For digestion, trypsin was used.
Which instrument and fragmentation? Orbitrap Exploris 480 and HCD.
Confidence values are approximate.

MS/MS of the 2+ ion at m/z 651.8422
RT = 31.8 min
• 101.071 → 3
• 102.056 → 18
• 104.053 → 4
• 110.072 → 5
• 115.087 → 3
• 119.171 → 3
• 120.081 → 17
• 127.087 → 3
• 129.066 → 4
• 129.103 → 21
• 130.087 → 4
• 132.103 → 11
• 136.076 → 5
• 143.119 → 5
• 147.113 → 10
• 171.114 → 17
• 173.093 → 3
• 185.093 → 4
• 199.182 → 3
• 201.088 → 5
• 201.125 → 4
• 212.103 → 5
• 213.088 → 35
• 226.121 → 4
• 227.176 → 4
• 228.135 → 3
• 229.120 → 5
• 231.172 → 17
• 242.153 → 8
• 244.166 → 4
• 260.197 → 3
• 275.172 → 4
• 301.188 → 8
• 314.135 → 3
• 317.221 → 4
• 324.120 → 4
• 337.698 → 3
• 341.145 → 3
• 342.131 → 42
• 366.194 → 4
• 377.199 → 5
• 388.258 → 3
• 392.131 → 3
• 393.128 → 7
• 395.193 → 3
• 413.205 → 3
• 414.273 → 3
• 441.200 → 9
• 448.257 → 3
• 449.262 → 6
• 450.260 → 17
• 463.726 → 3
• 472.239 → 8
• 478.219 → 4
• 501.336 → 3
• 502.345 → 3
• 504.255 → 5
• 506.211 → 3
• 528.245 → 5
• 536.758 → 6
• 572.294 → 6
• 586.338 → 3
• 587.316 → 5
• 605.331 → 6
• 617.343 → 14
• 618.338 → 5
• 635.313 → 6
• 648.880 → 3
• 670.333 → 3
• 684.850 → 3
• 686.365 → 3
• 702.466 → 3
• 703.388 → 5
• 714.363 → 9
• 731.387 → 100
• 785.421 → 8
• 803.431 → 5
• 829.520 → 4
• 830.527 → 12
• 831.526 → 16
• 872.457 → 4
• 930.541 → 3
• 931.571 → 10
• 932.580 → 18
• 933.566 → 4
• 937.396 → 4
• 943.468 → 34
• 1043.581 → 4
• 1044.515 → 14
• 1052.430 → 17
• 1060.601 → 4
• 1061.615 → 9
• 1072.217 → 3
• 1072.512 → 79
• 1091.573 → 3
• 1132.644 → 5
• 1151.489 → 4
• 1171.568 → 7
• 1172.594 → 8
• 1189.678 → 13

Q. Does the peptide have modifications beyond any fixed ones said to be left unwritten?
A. No modifications to list.

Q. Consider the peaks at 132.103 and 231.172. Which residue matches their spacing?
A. The difference is 99.069, which corresponds to valine (V), residue mass 99.068.

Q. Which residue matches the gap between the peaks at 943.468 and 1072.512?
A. Taking the difference yields 129.044, in agreement with glutamate (E), residue mass 129.043.

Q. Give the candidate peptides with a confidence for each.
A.
  FRAELNPDEVL, 99%

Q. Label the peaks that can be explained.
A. 102.056 E immonium | 120.081 F immonium | 132.103 y1 | 231.172 y2 | 324.120 internal PDE-H2O | 342.131 internal PDE | 366.194 b6^2 | 441.200 internal PDEV | 463.726 b8-NH3^2 | 472.239 b8^2 | 504.255 b4 | 528.245 b9-NH3^2 | 536.758 b9^2 | 572.294 y5 | 617.343 b5 | 703.388 a6 | 714.363 b6-NH3 | 731.387 b6 | 943.468 b8 | 1044.515 a9 | 1072.512 b9 | 1171.568 b10
Likely also present: IGAETGASILLGAK/2 at m/z 650.88, with 147.113 y1 | 171.114 b2 | 242.153 b3 | 275.172 y3 | 388.258 y4 | 829.520 y9